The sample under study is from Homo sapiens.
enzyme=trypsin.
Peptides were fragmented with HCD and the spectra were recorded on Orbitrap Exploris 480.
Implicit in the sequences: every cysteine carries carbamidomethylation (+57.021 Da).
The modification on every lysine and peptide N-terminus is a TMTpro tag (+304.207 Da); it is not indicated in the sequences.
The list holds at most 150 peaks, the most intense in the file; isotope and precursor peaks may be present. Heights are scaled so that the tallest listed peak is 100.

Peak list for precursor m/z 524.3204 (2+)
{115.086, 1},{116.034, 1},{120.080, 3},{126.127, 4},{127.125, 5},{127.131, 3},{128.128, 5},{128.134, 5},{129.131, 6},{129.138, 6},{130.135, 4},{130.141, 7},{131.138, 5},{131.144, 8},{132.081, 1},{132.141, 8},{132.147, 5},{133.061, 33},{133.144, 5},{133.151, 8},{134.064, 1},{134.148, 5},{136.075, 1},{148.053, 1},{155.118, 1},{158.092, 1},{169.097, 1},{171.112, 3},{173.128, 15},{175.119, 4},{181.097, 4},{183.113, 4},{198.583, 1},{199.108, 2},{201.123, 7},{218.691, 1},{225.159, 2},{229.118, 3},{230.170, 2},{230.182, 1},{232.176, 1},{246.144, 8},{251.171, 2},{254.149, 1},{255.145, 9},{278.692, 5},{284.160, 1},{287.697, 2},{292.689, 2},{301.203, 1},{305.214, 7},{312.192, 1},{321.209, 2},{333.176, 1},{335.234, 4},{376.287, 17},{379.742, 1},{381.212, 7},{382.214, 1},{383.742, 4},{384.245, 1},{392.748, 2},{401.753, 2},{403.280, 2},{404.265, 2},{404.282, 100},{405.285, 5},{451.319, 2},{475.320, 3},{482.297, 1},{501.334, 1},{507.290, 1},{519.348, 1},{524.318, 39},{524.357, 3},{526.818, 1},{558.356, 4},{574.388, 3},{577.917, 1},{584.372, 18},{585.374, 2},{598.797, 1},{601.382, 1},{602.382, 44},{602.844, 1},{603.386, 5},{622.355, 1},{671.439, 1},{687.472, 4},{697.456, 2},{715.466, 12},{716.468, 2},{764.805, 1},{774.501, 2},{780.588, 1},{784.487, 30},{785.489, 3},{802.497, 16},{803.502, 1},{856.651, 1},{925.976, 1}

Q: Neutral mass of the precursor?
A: It comes to 1046.626 Da, via (m/z − 1.00728) × 2.

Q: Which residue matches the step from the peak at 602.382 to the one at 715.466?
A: Here the gap is 113.084, a match for leucine or isoleucine (L/I) with its residue mass of 113.084.

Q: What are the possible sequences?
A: VPTISIN (95%)

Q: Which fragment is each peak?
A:
116.034  y1-NH3
126.127  reporter ion
127.125  reporter ion
127.131  reporter ion
128.128  reporter ion
128.134  reporter ion
129.131  reporter ion
129.138  reporter ion
130.135  reporter ion
130.141  reporter ion
131.138  reporter ion
131.144  reporter ion
132.141  reporter ion
132.147  reporter ion
133.144  reporter ion
133.151  reporter ion
134.148  reporter ion
171.112  int(PT-CO)
173.128  int(IS-CO)
181.097  int(PT-H2O)
183.113  int(IS-H2O)
199.108  int(PT)
201.123  int(IS)
229.118  y2-NH3
246.144  y2
305.214  whole tag
312.192  int(PTI)
333.176  y3
376.287  a1
404.282  b1
405.285  b1 13C
501.334  b2
524.318  precursor^2
574.388  a3
584.372  b3-H2O
585.374  b3-H2O 13C
602.382  b3
603.386  b3 13C
687.472  a4
697.456  b4-H2O
715.466  b4
716.468  b4 13C
774.501  a5
784.487  b5-H2O
785.489  b5-H2O 13C
802.497  b5
803.502  b5 13C

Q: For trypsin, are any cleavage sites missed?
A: None.

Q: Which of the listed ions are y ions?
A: y2 and y3.